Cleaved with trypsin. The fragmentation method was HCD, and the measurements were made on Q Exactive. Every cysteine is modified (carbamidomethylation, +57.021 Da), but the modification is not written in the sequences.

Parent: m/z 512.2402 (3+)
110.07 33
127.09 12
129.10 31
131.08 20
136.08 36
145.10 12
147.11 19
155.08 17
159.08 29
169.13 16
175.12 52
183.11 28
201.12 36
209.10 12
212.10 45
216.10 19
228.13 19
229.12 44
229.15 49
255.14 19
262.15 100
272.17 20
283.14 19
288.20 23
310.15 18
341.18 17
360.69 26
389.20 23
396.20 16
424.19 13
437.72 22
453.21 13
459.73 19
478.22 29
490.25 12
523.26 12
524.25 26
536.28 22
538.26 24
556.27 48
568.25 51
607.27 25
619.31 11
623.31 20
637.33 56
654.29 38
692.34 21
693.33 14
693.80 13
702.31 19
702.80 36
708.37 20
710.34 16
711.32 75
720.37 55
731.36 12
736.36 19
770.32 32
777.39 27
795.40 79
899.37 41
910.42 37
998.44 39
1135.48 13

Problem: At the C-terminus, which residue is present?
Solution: The residue is arginine (R).

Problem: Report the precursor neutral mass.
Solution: Take the m/z, subtract 1.00728, multiply what remains by 3, and you get 1533.699 Da.

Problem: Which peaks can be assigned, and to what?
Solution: 175.12: y1+ +R; 262.15: y2+ +S; 478.22: y4+ +TD; 607.27: y5+ +E; 770.32: y6+ +Y; 899.37: y7+ +E; 998.44: y8+ +V; 568.25: y9++ +H; 654.29: y11++ +TA; 711.32: y12++ +N; 228.13: b2+ +IN; 702.31: y12-H2O++; 702.80: y12-NH3++; 619.31: b6-NH3+; 310.15: int. TAH; 424.19: int. NTAH; 110.07: H immonium; 136.08: Y immonium

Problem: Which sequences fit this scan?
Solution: {"INTAHVEYETDSR": 0.99}

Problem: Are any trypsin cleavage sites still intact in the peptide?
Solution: Zero missed sites.